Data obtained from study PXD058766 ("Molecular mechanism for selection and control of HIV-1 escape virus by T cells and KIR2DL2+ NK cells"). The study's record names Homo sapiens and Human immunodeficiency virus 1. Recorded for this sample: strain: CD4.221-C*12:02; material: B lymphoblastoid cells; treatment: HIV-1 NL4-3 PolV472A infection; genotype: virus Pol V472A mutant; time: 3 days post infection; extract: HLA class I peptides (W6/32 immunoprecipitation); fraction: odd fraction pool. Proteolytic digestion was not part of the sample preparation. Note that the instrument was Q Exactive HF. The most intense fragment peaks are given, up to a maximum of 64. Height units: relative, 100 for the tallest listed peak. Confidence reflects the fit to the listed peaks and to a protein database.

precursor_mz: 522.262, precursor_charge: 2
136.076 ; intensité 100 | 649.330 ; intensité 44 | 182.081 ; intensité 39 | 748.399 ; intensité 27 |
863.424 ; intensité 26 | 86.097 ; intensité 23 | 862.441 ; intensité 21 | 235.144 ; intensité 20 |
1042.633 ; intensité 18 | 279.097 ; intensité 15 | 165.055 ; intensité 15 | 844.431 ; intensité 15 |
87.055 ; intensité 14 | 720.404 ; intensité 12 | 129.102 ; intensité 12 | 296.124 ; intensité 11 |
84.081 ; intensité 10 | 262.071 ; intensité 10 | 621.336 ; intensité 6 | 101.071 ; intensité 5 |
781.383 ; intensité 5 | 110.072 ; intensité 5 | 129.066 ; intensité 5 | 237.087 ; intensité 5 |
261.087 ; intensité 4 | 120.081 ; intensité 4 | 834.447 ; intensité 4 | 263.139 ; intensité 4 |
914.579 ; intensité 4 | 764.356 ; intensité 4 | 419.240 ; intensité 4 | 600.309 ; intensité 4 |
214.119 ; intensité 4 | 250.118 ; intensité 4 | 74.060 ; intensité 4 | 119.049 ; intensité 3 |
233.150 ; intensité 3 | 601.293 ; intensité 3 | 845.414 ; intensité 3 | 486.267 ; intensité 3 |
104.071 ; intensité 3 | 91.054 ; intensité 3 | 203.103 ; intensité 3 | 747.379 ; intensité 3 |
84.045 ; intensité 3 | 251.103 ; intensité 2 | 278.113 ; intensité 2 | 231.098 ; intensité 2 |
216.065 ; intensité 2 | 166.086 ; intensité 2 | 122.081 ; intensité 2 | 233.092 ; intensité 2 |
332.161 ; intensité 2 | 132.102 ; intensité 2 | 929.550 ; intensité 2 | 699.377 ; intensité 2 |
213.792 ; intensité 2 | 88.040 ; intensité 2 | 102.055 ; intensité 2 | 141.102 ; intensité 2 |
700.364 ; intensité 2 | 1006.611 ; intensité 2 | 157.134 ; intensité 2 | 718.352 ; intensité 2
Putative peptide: YVRTEVNY
Confidence: firm, 99%
Other possibilities: -
PTMs: none
Formula: C47H70N12O15
Calculated monoisotopic mass: 1042.5084 Da
Matched intensity: 69%
Backbone bonds with an ion: 5 of 7
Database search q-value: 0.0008
Species: Homo sapiens
Measured neutral mass: 1042.509 Da
Identified fragments:
182.081 y1
296.124 y2
781.383 y6
263.139 b2
419.240 b3
649.330 b5
748.399 b6
862.441 b7
278.113 y2-H2O
279.097 y2-NH3
764.356 y6-NH3
863.424 y7-NH3
844.431 b7-H2O
845.414 b7-NH3
235.144 a2
621.336 a5
720.404 a6
834.447 a7
203.103 int(TE-CO)
214.119 int(VN)
231.098 int(TE)
486.267 int(VRTE)
74.060 imm T
84.045 imm E-H2O
87.055 imm N
102.055 imm E
136.076 imm Y